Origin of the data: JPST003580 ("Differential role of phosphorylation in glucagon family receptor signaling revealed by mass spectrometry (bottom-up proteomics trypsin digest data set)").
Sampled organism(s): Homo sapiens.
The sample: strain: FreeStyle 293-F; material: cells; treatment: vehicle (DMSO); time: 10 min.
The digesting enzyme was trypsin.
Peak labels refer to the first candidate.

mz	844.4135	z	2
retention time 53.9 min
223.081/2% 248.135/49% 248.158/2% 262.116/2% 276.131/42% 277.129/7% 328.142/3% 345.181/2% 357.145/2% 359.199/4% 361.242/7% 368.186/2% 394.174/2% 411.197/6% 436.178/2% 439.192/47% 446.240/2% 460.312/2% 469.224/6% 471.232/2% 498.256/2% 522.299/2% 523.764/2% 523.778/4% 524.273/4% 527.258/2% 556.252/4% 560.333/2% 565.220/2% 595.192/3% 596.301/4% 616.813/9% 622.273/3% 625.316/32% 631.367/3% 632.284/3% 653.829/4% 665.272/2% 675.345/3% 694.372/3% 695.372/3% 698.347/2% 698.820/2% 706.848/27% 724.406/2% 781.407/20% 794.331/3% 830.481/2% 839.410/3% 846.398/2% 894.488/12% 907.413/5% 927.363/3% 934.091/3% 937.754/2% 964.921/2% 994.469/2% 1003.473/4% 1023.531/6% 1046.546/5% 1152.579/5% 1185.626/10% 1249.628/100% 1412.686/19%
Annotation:
- 248.158: y2 +TK
- 361.242: y3 +L
- 460.312: y4 +V
- 694.372: y6 +SM(+15.99)
- 781.407: y7 +S
- 894.488: y8 +I
- 1023.531: y9 +E
- 1152.579: y10 +E
- 1249.628: y11 +P
- 625.316: y11²⁺
- 1412.686: y12 +Y
- 706.848: y12²⁺
- 276.131: b2 +(+57.02)-AF
- 439.192: b3 +Y
- 794.331: b6 +PEE
- 907.413: b7 +I
- 1185.626: y11-CH4SO
- 248.135: a2
- 411.197: a3
- 469.224: PEEI internal
Peptide: (+57.02)-AFYPEEISSM(+15.99)VLTK
Confidence: fair
Measured neutral mass: 1686.812 Da